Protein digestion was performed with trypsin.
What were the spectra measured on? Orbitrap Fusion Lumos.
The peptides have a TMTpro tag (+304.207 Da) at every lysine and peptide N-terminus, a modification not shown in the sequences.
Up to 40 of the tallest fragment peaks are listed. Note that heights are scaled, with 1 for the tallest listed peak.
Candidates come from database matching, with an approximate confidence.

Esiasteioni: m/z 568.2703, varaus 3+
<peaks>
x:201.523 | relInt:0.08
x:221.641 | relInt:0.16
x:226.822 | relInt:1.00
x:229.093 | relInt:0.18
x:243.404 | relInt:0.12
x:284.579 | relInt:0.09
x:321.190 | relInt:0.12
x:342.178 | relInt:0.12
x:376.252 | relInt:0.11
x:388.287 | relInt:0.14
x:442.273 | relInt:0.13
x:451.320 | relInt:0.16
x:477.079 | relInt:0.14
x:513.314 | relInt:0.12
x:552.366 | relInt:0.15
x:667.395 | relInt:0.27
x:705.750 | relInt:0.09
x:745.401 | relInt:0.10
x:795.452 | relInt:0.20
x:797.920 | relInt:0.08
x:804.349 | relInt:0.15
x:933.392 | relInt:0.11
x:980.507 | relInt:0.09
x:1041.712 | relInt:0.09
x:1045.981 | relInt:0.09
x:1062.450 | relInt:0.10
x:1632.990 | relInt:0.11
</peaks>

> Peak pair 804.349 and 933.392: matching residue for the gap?
Delta = 129.043; match: glutamate (E) (residue mass 129.043).

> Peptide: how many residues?
The peptide has 11 residues.

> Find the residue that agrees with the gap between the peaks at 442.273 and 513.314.
It works out to 71.041, which fits alanine (A) (residue mass 71.037).

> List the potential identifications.
HAQEEMTHMQ[+0.9840]R, 90%

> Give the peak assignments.
b1++ = 221.641, b3++ = 321.190, b1 = 442.273, b2 = 513.314, y6 = 804.349, y7 = 933.392, y8 = 1062.450

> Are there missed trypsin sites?
It has none.

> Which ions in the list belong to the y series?
y6, y7 and y8.